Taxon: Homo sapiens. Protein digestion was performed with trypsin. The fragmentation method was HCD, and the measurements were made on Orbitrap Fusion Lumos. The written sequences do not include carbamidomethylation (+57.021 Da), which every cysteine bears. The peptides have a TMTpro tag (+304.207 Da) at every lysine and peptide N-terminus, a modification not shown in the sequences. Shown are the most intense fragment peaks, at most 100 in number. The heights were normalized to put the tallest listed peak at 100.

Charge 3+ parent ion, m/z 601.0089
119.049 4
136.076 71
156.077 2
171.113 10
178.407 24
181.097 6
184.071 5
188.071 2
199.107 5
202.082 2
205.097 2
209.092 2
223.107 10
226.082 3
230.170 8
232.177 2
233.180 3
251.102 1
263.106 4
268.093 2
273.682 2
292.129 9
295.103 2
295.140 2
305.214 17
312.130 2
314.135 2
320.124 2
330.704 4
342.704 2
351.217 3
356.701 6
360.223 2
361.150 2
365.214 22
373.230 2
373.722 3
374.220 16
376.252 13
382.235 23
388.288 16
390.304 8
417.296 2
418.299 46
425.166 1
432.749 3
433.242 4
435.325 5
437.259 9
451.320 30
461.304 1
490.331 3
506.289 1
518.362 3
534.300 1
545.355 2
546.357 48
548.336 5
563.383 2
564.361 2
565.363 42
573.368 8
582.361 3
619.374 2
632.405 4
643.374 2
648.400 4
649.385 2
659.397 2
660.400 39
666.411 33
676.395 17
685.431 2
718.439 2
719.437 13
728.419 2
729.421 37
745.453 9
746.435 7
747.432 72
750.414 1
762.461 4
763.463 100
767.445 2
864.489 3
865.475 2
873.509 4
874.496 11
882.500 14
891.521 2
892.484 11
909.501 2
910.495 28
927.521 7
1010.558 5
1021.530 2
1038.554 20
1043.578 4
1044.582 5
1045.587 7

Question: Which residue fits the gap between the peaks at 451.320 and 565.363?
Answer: Observed difference: 114.043. Matching residue: asparagine (N). Residue mass: 114.043.

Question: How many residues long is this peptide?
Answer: A total of 10 residues.

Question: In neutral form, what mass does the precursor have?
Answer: From (m/z − 1.00728) × 3 we get 1800.005 Da.

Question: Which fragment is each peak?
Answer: 451.32 (y1 +K), 565.36 (y2 +N), 666.41 (y3 +T), 763.46 (y4 +P), 382.24 (y4++), 891.52 (y5 +Q), 418.30 (b1 +L), 546.36 (b2 +Q), 660.40 (b3 +N), 747.43 (b4 +S), 910.50 (b5 +Y), 1038.55 (b6 +Q), 548.34 (y2-NH3), 648.40 (y3-H2O), 649.39 (y3-NH3), 745.45 (y4-H2O), 746.44 (y4-NH3), 373.23 (y4-H2O++), 373.72 (y4-NH3++), 873.51 (y5-H2O), 874.50 (y5-NH3), 437.26 (y5-H2O++), 643.37 (b3-NH3), 729.42 (b4-H2O), 892.48 (b5-H2O), 1021.53 (b6-NH3), 390.30 (a1), 518.36 (a2), 632.41 (a3), 719.44 (a4), 882.50 (a5), 1010.56 (a6), 171.11 (internal-PT-CO), 181.10 (internal-PT-H2O), 184.07 (internal-NS-H2O), 199.11 (internal-PT), 202.08 (internal-NS), 223.11 (internal-SY-CO), 251.10 (internal-SY), 292.13 (internal-YQ), 136.08 (immonium Y), 305.21 (whole tag)

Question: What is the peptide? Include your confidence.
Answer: LQNSYQPTNK
Confidence: almost certain, 99%
Competing matches: none

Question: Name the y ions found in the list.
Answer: y1, y2, y3, y4 and y5.